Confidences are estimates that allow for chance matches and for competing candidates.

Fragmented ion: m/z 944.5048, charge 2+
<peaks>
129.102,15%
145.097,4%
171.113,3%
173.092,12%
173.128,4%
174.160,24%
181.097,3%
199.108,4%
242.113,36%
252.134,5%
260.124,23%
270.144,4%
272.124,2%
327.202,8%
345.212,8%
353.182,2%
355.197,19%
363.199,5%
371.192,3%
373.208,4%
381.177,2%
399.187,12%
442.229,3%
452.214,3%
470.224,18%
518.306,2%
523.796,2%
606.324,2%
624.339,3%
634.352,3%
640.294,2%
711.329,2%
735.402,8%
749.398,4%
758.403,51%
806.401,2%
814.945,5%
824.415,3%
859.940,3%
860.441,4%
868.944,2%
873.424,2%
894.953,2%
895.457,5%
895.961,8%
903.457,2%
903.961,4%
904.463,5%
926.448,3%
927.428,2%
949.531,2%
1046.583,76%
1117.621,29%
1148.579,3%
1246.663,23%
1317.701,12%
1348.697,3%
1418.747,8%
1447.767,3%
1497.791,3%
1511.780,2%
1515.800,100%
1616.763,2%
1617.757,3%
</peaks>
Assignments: a2 = 145.097; int(AV) = 171.113; b2 = 173.092; int(PT-H2O) = 181.097; int(PT) = 199.108; b3-H2O = 242.113; int(PTA-H2O) = 252.134; b3 = 260.124; int(PTA) = 270.144; int(AEA) = 272.124; a4 = 345.212; b4-H2O = 355.197; y3 = 363.199; b4 = 373.208; int(PTAE) = 399.187; int(PTAEA) = 470.224; y10^2 = 523.796; b7-H2O = 624.339; y6 = 634.352; y7 = 735.402; y15-H2O^2 = 749.398; y15^2 = 758.403; y16^2 = 814.945; b9-H2O = 824.415; y9 = 949.531; y10 = 1046.583; y11 = 1117.621; y12 = 1246.663; y13 = 1317.701; y14 = 1418.747; y15-H2O = 1497.791; y15 = 1515.800
Best candidate: TASIPTAEAPTITTAVTSR
Confidence: high, 99%
PTMs: none; Chemical formula: C80H138N22O30; Intensity explained: 79%; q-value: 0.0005; Residues whose order the peaks leave open: T1-A2, T11-I12, T14-V16, T17-R19

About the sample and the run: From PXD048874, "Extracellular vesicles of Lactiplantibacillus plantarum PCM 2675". Recorded for this sample: organism: Lactiplantibacillus plantarum; strain: PCM 2675; material: extracellular vesicles; medium: MRS agar. Digestion: trypsin. Acquisition was done on Q Exactive HF.